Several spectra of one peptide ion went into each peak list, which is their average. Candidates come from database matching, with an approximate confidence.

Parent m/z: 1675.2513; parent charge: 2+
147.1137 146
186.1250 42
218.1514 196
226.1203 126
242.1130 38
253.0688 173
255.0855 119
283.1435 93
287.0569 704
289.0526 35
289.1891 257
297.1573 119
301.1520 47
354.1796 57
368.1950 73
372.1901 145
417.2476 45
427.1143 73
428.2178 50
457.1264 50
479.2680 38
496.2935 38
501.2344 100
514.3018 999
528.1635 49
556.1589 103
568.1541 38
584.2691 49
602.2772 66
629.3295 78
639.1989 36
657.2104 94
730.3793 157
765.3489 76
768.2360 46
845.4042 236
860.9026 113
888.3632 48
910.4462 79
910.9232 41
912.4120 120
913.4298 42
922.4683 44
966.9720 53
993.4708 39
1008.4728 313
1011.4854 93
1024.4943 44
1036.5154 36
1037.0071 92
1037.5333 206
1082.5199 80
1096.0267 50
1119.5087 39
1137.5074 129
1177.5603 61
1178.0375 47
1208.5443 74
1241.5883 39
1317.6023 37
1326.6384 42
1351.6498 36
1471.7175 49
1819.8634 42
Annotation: 147.11 = y1+, 218.15 = y2+, 226.12 = internal-PQ, 283.14 = a2+, 289.19 = y3+, 297.16 = internal-PQA, 368.20 = internal-PQAA, 372.19 = internal-INSG, 417.25 = y4+, 514.30 = y5+, 629.33 = y6+, 730.38 = y7+, 845.40 = y8+, 1008.47 = y9+, 1119.51 = b10+, 1137.51 = y10+, 1208.54 = y11+
Best match: YFVALDDTGHVINSGYQTC(cam)AEYDTDPQAAK - 90%
PTMs: carbamidomethylation on C19
Chemical formula: C146H213N37O52S
Protein's organism: Escherichia coli
Order not shown by the fragments: Y1-H10, V11-C19

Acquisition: Biological source: Escherichia coli. The data were collected using HCD fragmentation.